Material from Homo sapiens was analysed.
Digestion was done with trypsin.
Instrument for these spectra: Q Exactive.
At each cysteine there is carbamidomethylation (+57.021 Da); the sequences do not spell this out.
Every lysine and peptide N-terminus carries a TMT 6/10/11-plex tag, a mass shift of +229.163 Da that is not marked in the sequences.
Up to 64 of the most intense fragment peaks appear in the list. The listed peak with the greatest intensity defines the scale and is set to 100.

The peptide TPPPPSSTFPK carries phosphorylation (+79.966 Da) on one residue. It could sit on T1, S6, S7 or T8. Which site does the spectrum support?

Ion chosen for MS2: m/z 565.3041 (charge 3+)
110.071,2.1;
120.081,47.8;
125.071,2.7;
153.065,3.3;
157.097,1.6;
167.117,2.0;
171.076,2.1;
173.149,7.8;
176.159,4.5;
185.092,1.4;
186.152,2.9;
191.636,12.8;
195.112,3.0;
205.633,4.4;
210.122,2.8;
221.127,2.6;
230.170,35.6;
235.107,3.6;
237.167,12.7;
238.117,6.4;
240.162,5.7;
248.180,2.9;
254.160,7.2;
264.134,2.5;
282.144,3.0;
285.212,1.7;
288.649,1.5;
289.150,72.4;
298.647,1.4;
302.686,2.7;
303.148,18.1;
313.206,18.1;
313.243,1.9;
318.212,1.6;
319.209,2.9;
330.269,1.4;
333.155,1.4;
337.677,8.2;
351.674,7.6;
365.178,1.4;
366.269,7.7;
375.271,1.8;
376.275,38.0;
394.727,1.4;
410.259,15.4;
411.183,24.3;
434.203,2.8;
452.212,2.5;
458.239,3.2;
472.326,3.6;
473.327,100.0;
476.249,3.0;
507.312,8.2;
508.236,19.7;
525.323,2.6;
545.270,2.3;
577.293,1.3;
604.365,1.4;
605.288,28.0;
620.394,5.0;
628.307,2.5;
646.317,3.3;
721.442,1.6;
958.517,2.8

Looking at b1 at 411.183, b2 at 508.236 and b3 at 605.288, the match is with T1, not with S6. What is seen for b1 at 411.183, b2 at 508.236 and b3 at 605.288 fits T1 and does not fit S7. b1 at 411.183, b2 at 508.236 and b3 at 605.288 can be matched with the modification on T1, but not with it on T8. The site turns out to be T1: T(+79.97)PPPPSSTFPK.

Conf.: 99%
Assignments:
| m/z | ion |
|---|---|
| 376.28 | y1 |
| 473.33 | y2 |
| 237.17 | y2^2 |
| 620.39 | y3 |
| 721.44 | y4 |
| 411.18 | b1 |
| 508.24 | b2 |
| 605.29 | b3 |
| 410.26 | b2-H3PO4 |
| 507.31 | b3-H3PO4 |
| 604.37 | b4-H3PO4 |
| 577.29 | a3 |
| 157.10 | internal PS-CO |
| 167.12 | internal PP-CO |
| 185.09 | internal PS |
| 195.11 | internal PP |
| 264.13 | internal PPS-H2O |
| 282.14 | internal PPS |
| 476.25 | internal PPPPS |
| 120.08 | Imm-F |
| 230.17 | cleaved tag |